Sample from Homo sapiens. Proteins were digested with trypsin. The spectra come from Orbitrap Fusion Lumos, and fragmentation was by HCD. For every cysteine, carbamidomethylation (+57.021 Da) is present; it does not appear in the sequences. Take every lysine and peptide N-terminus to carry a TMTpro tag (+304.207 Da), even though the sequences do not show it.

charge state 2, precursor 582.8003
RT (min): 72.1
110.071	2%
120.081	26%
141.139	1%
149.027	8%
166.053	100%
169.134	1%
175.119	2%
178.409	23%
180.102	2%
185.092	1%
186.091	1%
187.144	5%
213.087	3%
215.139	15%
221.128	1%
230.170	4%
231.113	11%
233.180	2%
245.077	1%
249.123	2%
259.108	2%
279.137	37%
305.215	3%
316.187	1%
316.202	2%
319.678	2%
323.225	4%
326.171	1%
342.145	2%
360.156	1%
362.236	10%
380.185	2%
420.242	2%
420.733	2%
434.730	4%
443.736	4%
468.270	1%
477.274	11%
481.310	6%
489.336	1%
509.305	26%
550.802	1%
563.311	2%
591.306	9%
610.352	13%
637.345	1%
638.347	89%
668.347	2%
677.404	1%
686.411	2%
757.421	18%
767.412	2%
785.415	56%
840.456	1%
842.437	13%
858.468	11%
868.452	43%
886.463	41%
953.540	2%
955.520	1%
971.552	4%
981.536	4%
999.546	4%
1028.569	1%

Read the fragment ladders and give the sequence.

Precursor m/z = 582.8003, charge = 2+, neutral mass = 1163.586 Da.

The y series is read from the C-terminus and starts from water plus a proton (19.018):
y1 166.053: +147.035 = M(+15.99)
y2 279.137: +113.084 = L/I
y3 380.185: +101.048 = T
Whole peptide (MH+) minus the last y ion: 784.41 = an open gap

The b ladder begins at 1.007 (a proton) and is read from the N-terminus:
b1 362.236: +361.229 = G with the terminal +304.21
b2 509.305: +147.069 = F
b3 638.347: +129.042 = E
b4 785.415: +147.068 = F
b5 886.463: +101.048 = T
b6 999.546: +113.083 = L/I
Final b -> MH+ less water: 147.04 = M(+15.99)

GFEFTLM(+15.99) matches; calculated mass 1163.586 Da. Note that the steps do not separate L from I.

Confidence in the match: almost certain, 99%
Assigned peaks: 120.081 (Imm-F); 166.053 (y1); 215.139 (y2-CH4SO); 221.128 (internal-FT-CO); 231.113 (internal-FT-H2O); 249.123 (internal-FT); 279.137 (y2); 305.215 (whole tag); 316.187 (y3-CH4SO); 362.236 (b1); 380.185 (y3); 481.310 (a2); 509.305 (b2); 550.802 (precursor-CH4SO^2+); 610.352 (a3); 638.347 (b3); 757.421 (a4); 767.412 (b4-H2O); 785.415 (b4); 858.468 (a5); 868.452 (b5-H2O); 886.463 (b5); 971.552 (a6); 981.536 (b6-H2O); 999.546 (b6)